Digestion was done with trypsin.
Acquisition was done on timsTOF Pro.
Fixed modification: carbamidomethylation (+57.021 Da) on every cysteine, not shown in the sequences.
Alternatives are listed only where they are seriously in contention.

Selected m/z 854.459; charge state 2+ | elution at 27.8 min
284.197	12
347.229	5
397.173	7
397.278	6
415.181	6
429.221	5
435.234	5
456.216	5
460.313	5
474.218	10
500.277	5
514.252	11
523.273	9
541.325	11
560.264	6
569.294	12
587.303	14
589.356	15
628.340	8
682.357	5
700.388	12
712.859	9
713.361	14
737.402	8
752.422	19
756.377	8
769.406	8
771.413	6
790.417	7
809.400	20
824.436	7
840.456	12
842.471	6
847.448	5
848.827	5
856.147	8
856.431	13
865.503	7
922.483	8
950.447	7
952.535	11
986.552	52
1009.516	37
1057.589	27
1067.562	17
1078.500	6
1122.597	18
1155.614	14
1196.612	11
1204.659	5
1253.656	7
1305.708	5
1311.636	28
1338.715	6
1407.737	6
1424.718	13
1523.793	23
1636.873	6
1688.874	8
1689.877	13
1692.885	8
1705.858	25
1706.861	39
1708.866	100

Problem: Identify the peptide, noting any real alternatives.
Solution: ALVIDEDSLYELSLK
Probability correct: 99%
Alternatives: none close

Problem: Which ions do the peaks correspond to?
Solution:
- 347.229: y3
- 460.313: y4
- 589.356: y5
- 752.422: y6
- 865.503: y7
- 952.535: y8
- 1067.562: y9
- 1196.612: y10
- 1311.636: y11
- 1424.718: y12
- 712.859: y12 2+
- 1523.793: y13
- 1636.873: y14
- 284.197: b3
- 397.278: b4
- 756.377: b7
- 713.361: y12 2+ isotope
Looks chimeric with: SLSDALISLQM(ox)VYPR [z=2] - y3 435.234, b5 474.218, b6 587.303, b7 700.388, y6 809.400, y7 922.483, y8 1009.516, y9 1122.597